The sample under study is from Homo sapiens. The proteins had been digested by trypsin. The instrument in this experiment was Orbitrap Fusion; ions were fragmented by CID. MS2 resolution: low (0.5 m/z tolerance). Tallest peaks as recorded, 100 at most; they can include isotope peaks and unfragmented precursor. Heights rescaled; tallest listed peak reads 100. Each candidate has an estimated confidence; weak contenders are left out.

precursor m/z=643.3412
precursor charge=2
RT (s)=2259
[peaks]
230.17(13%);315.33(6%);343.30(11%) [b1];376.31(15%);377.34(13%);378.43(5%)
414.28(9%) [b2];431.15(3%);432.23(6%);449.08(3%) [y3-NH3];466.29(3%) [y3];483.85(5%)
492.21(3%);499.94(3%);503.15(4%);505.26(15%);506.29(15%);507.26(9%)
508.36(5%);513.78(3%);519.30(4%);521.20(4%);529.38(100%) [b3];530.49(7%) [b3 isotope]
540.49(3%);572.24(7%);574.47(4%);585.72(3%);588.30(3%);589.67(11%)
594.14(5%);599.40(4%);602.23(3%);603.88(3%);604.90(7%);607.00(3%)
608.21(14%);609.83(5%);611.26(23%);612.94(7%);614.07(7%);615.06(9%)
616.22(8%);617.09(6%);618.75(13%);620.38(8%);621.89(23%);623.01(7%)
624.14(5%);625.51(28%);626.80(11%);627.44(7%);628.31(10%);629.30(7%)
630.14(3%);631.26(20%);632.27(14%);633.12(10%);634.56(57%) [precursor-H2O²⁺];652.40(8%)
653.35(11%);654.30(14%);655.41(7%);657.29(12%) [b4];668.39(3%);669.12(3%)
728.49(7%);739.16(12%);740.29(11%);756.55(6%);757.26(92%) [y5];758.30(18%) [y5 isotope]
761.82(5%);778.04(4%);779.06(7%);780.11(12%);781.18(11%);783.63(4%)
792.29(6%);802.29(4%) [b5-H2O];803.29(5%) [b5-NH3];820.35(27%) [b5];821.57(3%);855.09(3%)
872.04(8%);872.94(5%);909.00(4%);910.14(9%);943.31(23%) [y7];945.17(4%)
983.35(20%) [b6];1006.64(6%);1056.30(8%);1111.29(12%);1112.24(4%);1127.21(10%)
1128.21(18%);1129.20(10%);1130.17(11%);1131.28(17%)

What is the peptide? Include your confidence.
  (+229.16)-LADQYYQR | 0.99

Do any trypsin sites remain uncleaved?
It has none.